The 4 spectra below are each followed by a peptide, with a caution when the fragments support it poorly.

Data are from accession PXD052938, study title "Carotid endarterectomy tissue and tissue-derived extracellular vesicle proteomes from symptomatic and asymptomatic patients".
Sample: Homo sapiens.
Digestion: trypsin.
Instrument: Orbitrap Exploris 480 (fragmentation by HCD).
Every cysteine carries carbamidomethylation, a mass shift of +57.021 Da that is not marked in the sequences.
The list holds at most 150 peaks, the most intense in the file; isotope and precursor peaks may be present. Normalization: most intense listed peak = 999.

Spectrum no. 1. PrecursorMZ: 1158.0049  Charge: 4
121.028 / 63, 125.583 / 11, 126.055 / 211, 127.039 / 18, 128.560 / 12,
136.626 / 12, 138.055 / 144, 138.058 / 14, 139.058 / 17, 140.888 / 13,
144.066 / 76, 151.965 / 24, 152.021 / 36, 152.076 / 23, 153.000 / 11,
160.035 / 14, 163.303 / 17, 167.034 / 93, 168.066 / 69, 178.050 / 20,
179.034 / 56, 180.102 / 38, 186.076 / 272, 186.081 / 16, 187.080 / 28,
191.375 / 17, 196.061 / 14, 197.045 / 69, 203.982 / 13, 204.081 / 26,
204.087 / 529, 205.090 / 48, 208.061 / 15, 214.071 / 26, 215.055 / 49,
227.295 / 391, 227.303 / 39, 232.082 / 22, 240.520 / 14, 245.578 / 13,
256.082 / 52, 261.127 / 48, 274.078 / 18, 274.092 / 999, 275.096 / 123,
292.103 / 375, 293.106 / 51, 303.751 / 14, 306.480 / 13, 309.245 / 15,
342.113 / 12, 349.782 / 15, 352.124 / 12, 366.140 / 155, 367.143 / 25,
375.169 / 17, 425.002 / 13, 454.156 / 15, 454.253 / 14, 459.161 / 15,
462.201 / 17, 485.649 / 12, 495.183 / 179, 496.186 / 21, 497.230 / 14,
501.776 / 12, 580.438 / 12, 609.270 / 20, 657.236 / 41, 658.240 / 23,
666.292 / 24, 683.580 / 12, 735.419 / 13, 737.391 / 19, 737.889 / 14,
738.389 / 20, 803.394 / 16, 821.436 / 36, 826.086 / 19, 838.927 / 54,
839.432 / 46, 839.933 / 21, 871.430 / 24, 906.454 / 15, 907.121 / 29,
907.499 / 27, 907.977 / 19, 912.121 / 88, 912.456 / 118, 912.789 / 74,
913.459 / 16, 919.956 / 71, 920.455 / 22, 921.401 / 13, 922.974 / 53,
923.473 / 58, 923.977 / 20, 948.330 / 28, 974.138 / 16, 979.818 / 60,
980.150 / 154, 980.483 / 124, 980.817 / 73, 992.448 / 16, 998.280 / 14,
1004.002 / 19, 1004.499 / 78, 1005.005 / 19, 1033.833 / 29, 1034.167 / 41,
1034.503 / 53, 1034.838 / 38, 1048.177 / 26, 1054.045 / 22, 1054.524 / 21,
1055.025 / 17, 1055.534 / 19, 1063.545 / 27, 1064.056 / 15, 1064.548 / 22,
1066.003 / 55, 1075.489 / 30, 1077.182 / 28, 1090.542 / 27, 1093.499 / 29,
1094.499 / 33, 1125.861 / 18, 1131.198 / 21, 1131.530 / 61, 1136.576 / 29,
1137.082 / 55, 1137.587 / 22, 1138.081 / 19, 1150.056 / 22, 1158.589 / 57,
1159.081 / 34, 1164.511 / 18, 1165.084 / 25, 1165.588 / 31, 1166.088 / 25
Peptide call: unidentified

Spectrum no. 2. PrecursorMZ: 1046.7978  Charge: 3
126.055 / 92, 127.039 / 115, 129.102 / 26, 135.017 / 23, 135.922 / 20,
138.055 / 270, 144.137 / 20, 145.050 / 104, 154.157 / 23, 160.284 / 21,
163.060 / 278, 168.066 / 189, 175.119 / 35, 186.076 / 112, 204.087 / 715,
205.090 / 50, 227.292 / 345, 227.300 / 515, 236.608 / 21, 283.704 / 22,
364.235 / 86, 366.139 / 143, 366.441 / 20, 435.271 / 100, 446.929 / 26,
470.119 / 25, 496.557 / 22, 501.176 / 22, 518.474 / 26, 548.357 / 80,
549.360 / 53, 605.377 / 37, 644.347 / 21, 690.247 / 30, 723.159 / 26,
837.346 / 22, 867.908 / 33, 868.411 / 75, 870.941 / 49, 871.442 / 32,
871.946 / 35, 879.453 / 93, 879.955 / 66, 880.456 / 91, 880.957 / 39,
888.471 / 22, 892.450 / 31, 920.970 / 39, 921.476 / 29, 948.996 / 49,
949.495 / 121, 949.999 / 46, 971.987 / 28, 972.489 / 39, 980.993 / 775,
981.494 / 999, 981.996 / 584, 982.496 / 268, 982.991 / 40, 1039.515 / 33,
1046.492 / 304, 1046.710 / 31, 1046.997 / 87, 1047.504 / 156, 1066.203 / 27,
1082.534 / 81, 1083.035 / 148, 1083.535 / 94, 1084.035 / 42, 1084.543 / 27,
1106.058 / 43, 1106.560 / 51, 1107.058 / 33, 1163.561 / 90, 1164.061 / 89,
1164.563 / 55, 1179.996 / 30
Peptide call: LLHALGGDDFLGM(ox)LN(HexNAc2Hex6)R via the M+2 peak (0.90)
Ions assigned:
138.06	ox HexNAc fragment
168.07	ox HexNAc-2H2O
175.12	y1
186.08	ox HexNAc-H2O
204.09	ox HexNAc
205.09	ox HexNAc M+1
364.24	b3
366.14	ox HexHexNAc
435.27	b4
548.36	b5
549.36	b5 M+1
605.38	b6
879.45	Y0(2+)
879.96	Y0(2+) M+1
880.46	Y0(2+) M+2
880.96	Y0(2+) M+3
892.45	b9
980.99	Y1(2+)
981.49	Y1(2+) M+1
982.00	Y1(2+) M+2
982.50	Y1(2+) M+3
1039.52	b10
1082.53	Y2(2+)
1083.04	Y2(2+) M+1
1083.54	Y2(2+) M+2
1084.04	Y2(2+) M+3
1163.56	Y3(2+)
1164.06	Y3(2+) M+1
1164.56	Y3(2+) M+2

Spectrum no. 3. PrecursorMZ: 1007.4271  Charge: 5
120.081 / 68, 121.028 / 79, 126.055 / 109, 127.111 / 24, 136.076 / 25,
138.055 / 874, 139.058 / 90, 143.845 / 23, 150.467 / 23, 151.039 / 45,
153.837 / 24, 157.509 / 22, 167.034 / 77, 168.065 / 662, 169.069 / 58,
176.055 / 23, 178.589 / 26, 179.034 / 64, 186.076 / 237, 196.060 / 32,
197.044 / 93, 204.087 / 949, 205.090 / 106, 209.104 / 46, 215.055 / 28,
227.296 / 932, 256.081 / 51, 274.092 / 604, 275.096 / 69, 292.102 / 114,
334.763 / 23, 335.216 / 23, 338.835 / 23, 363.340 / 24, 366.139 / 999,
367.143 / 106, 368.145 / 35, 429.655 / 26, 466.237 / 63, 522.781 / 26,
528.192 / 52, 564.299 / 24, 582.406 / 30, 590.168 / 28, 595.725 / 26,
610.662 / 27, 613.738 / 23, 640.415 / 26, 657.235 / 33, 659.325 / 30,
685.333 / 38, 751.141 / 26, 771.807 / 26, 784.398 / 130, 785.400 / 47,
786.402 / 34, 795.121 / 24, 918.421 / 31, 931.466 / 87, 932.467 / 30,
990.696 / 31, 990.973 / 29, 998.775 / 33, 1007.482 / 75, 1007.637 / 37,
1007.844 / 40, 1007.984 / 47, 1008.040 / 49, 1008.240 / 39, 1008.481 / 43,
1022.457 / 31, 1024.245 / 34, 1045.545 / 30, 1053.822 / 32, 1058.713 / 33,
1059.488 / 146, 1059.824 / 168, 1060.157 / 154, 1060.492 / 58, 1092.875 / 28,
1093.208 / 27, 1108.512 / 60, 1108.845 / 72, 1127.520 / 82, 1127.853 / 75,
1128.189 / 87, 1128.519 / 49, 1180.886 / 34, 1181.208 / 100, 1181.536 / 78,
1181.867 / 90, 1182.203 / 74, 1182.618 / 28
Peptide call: HAELSFVFLTDGVTGNDSLHESAHSM(ox)R, glycosylated (about 2060 Da of glycan, composition uncertain) (0.90)
Ions assigned:
120.08	F immonium
138.06	ox HexNAc fragment
139.06	ox HexNAc fragment M+1
168.07	ox HexNAc-2H2O
169.07	ox HexNAc-2H2O M+1
186.08	ox HexNAc-H2O
204.09	ox HexNAc
205.09	ox HexNAc M+1
209.10	b2
274.09	ox NeuAc-H2O
275.10	ox NeuAc-H2O M+1
292.10	ox NeuAc
366.14	ox HexHexNAc
367.14	ox HexHexNAc M+1
368.15	ox HexHexNAc M+2
466.24	b8(2+)
522.78	b9(2+)
528.19	ox Hex2HexNAc
564.30	b10-H2O(2+)
657.24	ox HexHexNAcNeuAc
659.33	b12(2+)
685.33	b6
784.40	b7
785.40	b7 M+1
786.40	b7 M+2
931.47	b8
932.47	b8 M+1
1059.49	Y1(3+)
1059.82	Y1(3+) M+1
1060.16	Y1(3+) M+2
1060.49	Y1(3+) M+3
1181.21	Y3(3+)
1181.54	Y3(3+) M+1
1181.87	Y3(3+) M+2
1182.20	Y3(3+) M+3

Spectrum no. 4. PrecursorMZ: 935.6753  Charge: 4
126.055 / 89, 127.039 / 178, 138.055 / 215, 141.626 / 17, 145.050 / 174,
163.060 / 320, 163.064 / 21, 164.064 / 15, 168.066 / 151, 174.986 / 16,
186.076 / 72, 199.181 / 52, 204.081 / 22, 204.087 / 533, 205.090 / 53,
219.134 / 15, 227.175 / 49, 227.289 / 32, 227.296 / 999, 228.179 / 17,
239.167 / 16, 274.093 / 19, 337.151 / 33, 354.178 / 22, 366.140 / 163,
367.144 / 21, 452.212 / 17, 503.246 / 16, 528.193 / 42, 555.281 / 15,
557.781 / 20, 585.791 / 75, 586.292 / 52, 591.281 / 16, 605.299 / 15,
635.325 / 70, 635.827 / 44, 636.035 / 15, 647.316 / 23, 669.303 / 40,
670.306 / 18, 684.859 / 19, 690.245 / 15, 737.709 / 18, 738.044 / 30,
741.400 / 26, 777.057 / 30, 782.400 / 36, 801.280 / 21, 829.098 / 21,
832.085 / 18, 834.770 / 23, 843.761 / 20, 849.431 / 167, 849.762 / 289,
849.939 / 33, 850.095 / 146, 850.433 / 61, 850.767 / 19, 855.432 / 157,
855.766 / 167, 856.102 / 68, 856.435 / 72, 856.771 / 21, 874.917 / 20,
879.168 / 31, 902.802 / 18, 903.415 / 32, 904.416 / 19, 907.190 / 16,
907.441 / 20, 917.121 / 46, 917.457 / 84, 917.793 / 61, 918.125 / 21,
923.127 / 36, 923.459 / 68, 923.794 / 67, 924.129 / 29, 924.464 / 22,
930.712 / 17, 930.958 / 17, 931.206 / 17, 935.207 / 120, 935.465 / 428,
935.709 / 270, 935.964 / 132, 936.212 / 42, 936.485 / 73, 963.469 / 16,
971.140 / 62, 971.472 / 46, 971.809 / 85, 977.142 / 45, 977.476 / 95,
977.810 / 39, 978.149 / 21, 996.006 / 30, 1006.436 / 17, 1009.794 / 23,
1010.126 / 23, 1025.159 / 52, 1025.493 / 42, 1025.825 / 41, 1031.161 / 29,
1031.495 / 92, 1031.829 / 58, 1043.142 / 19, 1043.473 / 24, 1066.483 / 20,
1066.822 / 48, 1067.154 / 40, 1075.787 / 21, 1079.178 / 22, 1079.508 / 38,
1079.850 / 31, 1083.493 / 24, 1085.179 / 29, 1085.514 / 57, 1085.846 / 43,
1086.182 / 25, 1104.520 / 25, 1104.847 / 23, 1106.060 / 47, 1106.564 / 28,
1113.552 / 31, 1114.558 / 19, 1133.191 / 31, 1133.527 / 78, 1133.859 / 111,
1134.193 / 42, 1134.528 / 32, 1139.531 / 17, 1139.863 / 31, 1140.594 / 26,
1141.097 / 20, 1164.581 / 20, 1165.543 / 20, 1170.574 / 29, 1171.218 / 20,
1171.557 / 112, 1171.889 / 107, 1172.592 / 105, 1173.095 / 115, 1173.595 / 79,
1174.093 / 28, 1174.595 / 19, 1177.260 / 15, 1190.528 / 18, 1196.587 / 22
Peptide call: QPQPN(HexNAc2Hex6)VSELVVGPLPHPSYM(ox)R (0.90)
Ions assigned:
138.06	ox HexNAc fragment
168.07	ox HexNAc-2H2O
186.08	ox HexNAc-H2O
204.09	ox HexNAc
205.09	ox HexNAc M+1
337.15	b3-NH3
354.18	b3
366.14	ox HexHexNAc
367.14	ox HexHexNAc M+1
452.21	y7(2+)
528.19	ox Hex2HexNAc
585.79	y10(2+)
586.29	y10(2+) M+1
635.33	y11(2+)
635.83	y11(2+) M+1
647.32	b6-NH3
669.30	y5
670.31	y5 M+1
684.86	y12(2+)
741.40	y13(2+)
849.43	y15(2+)
849.94	y15(2+) M+1
855.43	Y1(3+)
855.77	Y1(3+) M+1
856.10	Y1(3+) M+2
856.44	Y1(3+) M+3
903.42	y7
904.42	y7 M+1
923.13	Y2(3+)
923.46	Y2(3+) M+1
923.79	Y2(3+) M+2
924.13	Y2(3+) M+3
977.14	Y3(3+)
977.48	Y3(3+) M+1
977.81	Y3(3+) M+2
978.15	Y3(3+) M+3
996.01	y18-NH3(2+)
1031.16	Y4(3+)
1031.50	Y4(3+) M+1
1031.83	Y4(3+) M+2
1085.18	Y5(3+)
1085.51	Y5(3+) M+1
1085.85	Y5(3+) M+2
1086.18	Y5(3+) M+3
1113.55	y9
1114.56	y9 M+1
1170.57	y10